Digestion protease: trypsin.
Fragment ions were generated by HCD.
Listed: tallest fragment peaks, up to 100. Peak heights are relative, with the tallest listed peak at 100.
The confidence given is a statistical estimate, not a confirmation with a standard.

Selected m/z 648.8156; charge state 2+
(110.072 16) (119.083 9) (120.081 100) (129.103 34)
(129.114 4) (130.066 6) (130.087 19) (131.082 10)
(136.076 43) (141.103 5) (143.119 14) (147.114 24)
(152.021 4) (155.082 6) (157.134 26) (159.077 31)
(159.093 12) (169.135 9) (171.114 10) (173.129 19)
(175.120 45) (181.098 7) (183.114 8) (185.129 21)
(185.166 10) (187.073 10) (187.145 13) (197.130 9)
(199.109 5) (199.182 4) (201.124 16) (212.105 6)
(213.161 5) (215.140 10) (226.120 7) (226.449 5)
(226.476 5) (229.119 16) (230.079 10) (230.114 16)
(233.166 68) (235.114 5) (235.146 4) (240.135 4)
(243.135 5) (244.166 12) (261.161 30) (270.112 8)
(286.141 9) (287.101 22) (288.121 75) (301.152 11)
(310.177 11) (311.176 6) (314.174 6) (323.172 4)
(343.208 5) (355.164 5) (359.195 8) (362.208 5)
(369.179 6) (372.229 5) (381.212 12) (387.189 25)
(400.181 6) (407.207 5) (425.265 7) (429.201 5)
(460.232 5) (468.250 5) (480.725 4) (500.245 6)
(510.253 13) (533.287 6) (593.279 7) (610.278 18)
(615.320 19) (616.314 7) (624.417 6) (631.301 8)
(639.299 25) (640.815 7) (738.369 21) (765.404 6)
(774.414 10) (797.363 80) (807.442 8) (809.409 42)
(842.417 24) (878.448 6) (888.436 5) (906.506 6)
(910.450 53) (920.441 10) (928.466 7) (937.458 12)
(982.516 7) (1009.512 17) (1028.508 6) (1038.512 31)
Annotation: [(175.120, "y1"), (407.207, "y3"), (593.279, "y5"), (797.363, "y7"), (910.450, "y8"), (1009.512, "y9"), (159.077, "b2"), (288.121, "b3"), (387.189, "b4"), (270.112, "b3-H2O"), (369.179, "b4-H2O"), (131.082, "a2"), (359.195, "a4"), (286.141, "int GEV"), (120.081, "immonium F"), (129.114, "immonium R")]
Matches:
* TGEVIFGGETMR, 99%
PTMs: none
Monoisotopic mass: 1295.6180 Da
Intensity explained: 33%
Residues the ladder does not order: T1-G2, F6-G7, G8-E9, T10-M11